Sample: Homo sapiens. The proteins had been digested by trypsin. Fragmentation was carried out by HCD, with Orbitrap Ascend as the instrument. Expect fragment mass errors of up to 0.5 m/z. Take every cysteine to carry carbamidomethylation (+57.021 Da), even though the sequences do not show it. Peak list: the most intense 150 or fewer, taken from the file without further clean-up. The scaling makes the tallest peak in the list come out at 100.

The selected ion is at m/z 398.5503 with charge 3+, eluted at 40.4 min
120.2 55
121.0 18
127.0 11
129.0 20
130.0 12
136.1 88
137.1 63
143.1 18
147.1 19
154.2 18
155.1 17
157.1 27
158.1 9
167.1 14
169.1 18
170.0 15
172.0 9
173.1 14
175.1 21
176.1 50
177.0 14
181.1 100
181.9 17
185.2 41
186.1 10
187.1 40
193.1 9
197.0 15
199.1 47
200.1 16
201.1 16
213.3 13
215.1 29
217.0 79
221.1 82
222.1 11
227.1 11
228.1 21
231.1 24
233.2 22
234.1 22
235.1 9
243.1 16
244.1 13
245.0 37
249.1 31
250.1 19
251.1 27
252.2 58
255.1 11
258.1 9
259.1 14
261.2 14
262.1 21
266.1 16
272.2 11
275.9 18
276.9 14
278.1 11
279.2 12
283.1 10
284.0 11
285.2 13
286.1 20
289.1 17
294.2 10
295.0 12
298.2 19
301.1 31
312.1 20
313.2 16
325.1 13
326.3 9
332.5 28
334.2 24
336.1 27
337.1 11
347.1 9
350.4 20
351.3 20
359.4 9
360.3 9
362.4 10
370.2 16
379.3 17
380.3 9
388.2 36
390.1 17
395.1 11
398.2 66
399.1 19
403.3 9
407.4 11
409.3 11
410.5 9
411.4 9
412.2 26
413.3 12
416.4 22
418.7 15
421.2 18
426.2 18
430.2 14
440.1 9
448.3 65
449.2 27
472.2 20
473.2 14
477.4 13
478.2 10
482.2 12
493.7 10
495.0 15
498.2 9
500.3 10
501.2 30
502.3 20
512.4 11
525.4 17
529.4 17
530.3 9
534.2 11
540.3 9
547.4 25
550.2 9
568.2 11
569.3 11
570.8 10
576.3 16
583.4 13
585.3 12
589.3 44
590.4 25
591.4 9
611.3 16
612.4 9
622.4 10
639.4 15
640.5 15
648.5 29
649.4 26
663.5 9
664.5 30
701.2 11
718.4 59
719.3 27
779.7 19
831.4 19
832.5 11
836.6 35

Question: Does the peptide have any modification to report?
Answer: Yes, the peptide bears a heavy SILAC label on K8 and a heavy SILAC label on K10.

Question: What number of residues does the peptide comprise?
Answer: It has 10 residues.

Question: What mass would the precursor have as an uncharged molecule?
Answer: 1192.629 Da [(m/z − 1.00728) × 3].

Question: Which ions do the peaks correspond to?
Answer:
- 136.1: Y immonium
- 217.0: a2
- 252.2: y2
- 245.0: b2
- 388.2: y3
- 836.6: y7
- 501.2: y4
- 664.5: y5

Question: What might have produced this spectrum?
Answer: DELGDYLK[Label:13C(6)15N(2)]PK[Label:13C(6)15N(2)]
Confidence: almost certain, 99%

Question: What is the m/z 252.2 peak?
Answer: m/z 252.2 is assigned as y2, that is, the last 2 residues (PK), charge 1+.

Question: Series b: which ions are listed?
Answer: b2.